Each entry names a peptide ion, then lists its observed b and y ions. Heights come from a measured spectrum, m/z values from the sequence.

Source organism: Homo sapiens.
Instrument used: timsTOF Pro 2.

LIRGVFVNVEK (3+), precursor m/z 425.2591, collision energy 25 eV
mz:276.155 ab:542 (y2),
mz:375.224 ab:461 (y3),
mz:383.277 ab:375 (b3),
mz:440.298 ab:620 (b4),
mz:489.267 ab:719 (y4),
mz:524.301 ab:478 (y9^2),
mz:539.366 ab:999 (b5),
mz:580.843 ab:754 (y10^2),
mz:588.335 ab:737 (y5),
mz:686.435 ab:745 (b6),
mz:735.404 ab:224 (y6),
mz:785.503 ab:267 (b7),
mz:899.546 ab:289 (b8)

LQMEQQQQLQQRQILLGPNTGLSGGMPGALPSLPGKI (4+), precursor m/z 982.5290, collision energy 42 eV
mz:414.271 ab:890 (y4),
mz:525.321 ab:466 (y11^2),
mz:527.355 ab:461 (y5),
mz:614.387 ab:269 (y6),
mz:711.440 ab:543 (y7),
mz:824.524 ab:409 (y8),
mz:834.418 ab:424 (b13^2),
mz:890.960 ab:450 (b14^2),
mz:947.502 ab:166 (b15^2),
mz:961.014 ab:466 (y21^2),
mz:1004.044 ab:745 (b16^2),
mz:1049.635 ab:999 (y11),
mz:1180.676 ab:285 (y12),
mz:1217.137 ab:305 (b21^2),
mz:1273.679 ab:414 (b22^2),
mz:1294.719 ab:305 (y14),
mz:1374.217 ab:543 (b25^2),
mz:1383.669 ab:414 (b11),
mz:1439.737 ab:388 (b26^2)

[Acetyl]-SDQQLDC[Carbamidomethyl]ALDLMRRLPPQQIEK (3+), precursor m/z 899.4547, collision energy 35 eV
mz:373.135 ab:431 (b3),
mz:501.194 ab:681 (b4),
mz:729.305 ab:394 (b6),
mz:889.336 ab:500 (b7),
mz:984.530 ab:772 (y16^2),
mz:1098.585 ab:666 (y18^2),
mz:1162.614 ab:999 (y19^2),
mz:1275.626 ab:734 (b21^2)

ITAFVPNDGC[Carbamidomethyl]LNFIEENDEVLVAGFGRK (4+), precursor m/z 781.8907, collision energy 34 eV
mz:286.176 ab:353 (b3),
mz:433.245 ab:214 (b4),
mz:507.304 ab:274 (y4),
mz:532.313 ab:603 (b5),
mz:564.325 ab:148 (y5),
mz:595.830 ab:191 (y11^2),
mz:635.362 ab:320 (y6),
mz:652.852 ab:465 (y12^2),
mz:717.373 ab:455 (y13^2),
mz:734.431 ab:346 (y7),
mz:781.894 ab:999 (y14^2),
mz:838.436 ab:406 (y15^2),
mz:847.515 ab:152 (y8),
mz:858.436 ab:369 (b8),
mz:911.970 ab:218 (y16^2),
mz:915.457 ab:135 (b9),
mz:946.583 ab:30 (y9),
mz:968.992 ab:392 (y17^2),
mz:1025.534 ab:359 (y18^2),
mz:1075.488 ab:162 (b10),
mz:1248.595 ab:241 (y22^2),
mz:1302.615 ab:290 (b12),
mz:1433.738 ab:191 (y13),
mz:1449.683 ab:201 (b13)